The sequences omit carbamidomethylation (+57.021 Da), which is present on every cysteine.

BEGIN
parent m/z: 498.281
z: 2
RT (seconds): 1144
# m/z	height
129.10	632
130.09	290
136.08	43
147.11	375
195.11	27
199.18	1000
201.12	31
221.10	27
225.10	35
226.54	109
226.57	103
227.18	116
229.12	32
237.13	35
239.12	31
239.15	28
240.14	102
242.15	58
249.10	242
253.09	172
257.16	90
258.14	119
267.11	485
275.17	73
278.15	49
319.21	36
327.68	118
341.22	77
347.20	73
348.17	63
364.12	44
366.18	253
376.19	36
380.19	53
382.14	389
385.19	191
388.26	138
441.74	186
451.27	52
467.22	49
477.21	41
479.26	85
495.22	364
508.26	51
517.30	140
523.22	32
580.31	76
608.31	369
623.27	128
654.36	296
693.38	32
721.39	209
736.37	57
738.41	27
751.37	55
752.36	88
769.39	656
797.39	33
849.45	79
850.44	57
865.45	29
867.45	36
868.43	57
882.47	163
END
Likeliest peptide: LIDHEIQK
Certainty: firm
Chemical formula: C44H74N12O14
Explained intensity: 87%
Bonds covered: 7 of 7
Protein: ATP-dependent zinc metalloprotease FtsH (ftsH, H9UAJ7)
Species: Fervidobacterium pennivorans
Order not fixed by the main ion series: none
Peak identities: 147.11 y1, 275.17 y2, 388.26 y3, 517.30 y4, 654.36 y5, 327.68 y5++, 769.39 y6, 385.19 y6++, 882.47 y7, 441.74 y7++, 227.18 b2, 479.26 b4, 240.14 b4++, 608.31 b5, 721.39 b6, 849.45 b7, 129.10 y1-H2O, 130.09 y1-NH3, 257.16 y2-H2O, 258.14 y2-NH3, 751.37 y6-H2O, 752.36 y6-NH3, 376.19 y6-H2O++, 865.45 y7-NH3, 199.18 a2, 451.27 a4, 580.31 a5, 201.12 int ID-CO, 225.10 int DH-CO, 229.12 int ID, 239.12 int HE-CO, 242.15 int IQ, 249.10 int HE-H2O, 253.09 int DH, 267.11 int HE, 364.12 int DHE-H2O, 366.18 int IDH, 380.19 int HEI, 382.14 int DHE, 495.22 int IDHE, 508.26 int HEIQ

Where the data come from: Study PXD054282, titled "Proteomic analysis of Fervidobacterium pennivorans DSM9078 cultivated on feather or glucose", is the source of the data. This one is from Fervidobacterium pennivorans DSM 9078. Sample conditions: strain: DSM 9078; genome: CP003260. Cleavage enzyme: trypsin. The instrument was Orbitrap Exploris 480.